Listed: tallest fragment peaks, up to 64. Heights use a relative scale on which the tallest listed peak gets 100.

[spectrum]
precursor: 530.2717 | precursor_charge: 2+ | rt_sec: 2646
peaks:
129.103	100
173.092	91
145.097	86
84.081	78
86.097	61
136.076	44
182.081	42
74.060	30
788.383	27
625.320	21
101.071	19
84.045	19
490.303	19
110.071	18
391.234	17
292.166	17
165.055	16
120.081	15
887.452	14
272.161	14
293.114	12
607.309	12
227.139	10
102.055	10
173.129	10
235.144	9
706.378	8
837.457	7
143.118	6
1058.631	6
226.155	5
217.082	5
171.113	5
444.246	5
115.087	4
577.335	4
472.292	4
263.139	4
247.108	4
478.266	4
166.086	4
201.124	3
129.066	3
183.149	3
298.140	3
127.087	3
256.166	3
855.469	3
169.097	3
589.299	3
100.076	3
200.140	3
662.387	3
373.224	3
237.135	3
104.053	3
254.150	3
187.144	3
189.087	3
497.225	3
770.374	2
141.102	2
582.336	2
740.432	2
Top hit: TAVYKVSEY
Est. probability: 99%
Elemental formula: C49H74N10O16; Share of listed intensity explained: 63%; Cleavages seen: 6 of 8; Species: Homo sapiens; Neutral mass: 1058.529 Da
Marked peaks: 74.060 (a1), 84.045 (immonium E-H2O), 84.081 (immonium K-NH3), 102.055 (immonium E), 136.076 (immonium Y), 143.118 (internal AV-CO), 145.097 (a2), 171.113 (internal AV), 173.092 (b2), 182.081 (y1), 189.087 (internal SE-CO), 217.082 (internal SE), 235.144 (internal VY-CO), 254.150 (b3-H2O), 263.139 (internal VY), 272.161 (b3), 292.166 (internal YK), 293.114 (y2-H2O), 391.234 (internal VYK), 444.246 (internal KVSE), 478.266 (internal YKVS), 490.303 (internal VYKV), 497.225 (y4), 607.309 (y5-H2O), 625.320 (y5), 662.387 (b6), 770.374 (y6-H2O), 788.383 (y6), 887.452 (y7)

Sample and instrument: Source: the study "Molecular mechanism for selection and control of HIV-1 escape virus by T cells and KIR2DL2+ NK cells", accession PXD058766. The study covers Homo sapiens and Human immunodeficiency virus 1. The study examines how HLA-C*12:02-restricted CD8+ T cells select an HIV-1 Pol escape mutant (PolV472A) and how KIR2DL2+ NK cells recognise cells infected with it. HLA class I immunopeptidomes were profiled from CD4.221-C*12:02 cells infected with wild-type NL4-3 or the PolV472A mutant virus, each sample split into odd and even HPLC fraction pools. Sample details: strain: CD4.221-C*12:02; material: B lymphoblastoid cells; treatment: HIV-1 NL4-3 PolV472A infection; genotype: virus Pol V472A mutant; time: 3 days post infection; extract: HLA class I peptides (W6/32 immunoprecipitation); fraction: even fraction pool. The samples were not digested with a protease. Acquisition instrument: Q Exactive HF.